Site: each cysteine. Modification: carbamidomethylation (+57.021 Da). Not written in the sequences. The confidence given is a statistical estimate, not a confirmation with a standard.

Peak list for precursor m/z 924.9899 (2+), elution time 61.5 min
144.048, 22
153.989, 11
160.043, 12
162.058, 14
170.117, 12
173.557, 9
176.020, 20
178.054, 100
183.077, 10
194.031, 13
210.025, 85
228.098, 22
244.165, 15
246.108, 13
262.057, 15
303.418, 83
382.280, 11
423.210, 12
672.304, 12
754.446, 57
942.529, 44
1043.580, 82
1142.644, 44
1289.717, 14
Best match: SSAINSFVTSTPAASALPK
Reliability: very likely
Mods: none
Share of listed intensity explained: 40%
From protein: E3 SUMO-protein ligase RanBP2 (Dvir\GJ24715, B4M5G2)
Neutral mass: 1847.965 Da
Order not shown by the fragments: S1-A3, I4-S6, S10-T11, P12-L17, P18-K19
Fragment assignments: y11 (1043.58) | y8 (754.45) | y10 (942.53) | y12 (1142.64) | b3-H2O (228.10) | y2 (244.17) | y13 (1289.72) | b3 (246.11)

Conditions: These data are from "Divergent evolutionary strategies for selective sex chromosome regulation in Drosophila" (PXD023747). Origin (species): Drosophila virilis. Conditions of this sample: treatment: FLAG-only control pull-down; extract: anti-FLAG affinity purification, on-bead tryptic digest. Enzymatic digestion was performed using trypsin. MS instrument: Q Exactive HF | fragmentation: HCD.